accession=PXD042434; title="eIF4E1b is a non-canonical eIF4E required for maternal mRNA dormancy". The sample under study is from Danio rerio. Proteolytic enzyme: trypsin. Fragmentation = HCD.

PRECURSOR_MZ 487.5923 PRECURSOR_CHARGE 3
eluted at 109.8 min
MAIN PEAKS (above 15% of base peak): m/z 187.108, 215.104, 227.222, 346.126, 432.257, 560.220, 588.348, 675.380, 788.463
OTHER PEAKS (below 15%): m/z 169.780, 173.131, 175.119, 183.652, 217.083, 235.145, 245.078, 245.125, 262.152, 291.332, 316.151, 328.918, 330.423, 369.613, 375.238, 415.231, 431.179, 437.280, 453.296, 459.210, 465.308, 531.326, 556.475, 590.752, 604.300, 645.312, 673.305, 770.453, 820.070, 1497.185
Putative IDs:
- DVTDEILSGVGLSR | 99%
Formula: C61H105N17O24 | Monoisotopic mass: 1459.7518 Da | Matched intensity: 76% | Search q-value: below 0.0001 | Source protein: Eukaryotic translation initiation factor 4 gamma 3 isoform X1 (eif4g3b, A0AC58IL91) | Residues: 331-344 | Species: Danio rerio | Neutral mass: 1459.755 Da | Residues whose order the peaks leave open: D1-V2
Fragment annotation: 175.119: y1, 262.152: y2, 375.238: y3, 432.257: y4, 531.326: y5, 588.348: y6, 675.380: y7, 788.463: y8, 215.104: b2, 316.151: b3, 431.179: b4, 560.220: b5, 673.305: b6, 245.125: y2-NH3, 415.231: y4-NH3, 770.453: y8-H2O, 187.108: a2, 645.312: a6, 217.083: internal TD, 245.078: internal DE, 346.126: internal TDE, 459.210: internal TDEI